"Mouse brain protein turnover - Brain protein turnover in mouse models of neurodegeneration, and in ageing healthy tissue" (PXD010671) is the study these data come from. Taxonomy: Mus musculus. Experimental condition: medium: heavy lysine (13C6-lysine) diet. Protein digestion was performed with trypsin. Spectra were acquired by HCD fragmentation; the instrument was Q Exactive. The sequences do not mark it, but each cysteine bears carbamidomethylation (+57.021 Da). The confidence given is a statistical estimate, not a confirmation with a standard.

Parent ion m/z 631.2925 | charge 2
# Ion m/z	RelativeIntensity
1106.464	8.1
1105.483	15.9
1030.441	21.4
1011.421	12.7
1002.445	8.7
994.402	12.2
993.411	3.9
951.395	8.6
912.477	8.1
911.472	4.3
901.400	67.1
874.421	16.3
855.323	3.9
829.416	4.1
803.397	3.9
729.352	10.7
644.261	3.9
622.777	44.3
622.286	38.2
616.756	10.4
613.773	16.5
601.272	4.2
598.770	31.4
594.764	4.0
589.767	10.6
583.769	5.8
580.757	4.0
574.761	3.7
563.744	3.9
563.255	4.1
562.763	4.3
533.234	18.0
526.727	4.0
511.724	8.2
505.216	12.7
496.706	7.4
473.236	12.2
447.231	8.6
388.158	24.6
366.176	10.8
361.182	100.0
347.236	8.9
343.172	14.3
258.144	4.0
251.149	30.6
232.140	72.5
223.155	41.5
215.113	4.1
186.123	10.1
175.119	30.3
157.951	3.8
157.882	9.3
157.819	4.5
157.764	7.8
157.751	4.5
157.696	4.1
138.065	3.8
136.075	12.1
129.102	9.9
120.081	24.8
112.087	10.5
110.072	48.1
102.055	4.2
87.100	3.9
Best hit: HIDLVEGDEGR + a sodium ion in place of a proton (+21.982 Da) (site open)
Confidence in the match: 90%
Protein: Hexokinase-1 (Hk1, P17710)
Taxon: Mus musculus
Precursor neutral mass: 1260.570 Da
What each peak is: 361.182 [y3], 232.140 [y2], 901.400 [b8], 110.072 [imm. H], 622.777 [p-NH3^2+], 223.155 [a2], 622.286 [p-H2O^2+], 251.149 [b2], 175.119 [y1], 388.158 [b3], 1030.441 [b9], 533.234 [y5], 874.421 [y8], 343.172 [y3-H2O], 994.402 [y9-NH3], 729.352 [b6], 112.087 [imm. R-NH3], 1002.445 [a9], 562.763 [y10^2+], 102.055 [imm. E], 215.113 [y2-NH3], 644.261 [y6-H2O]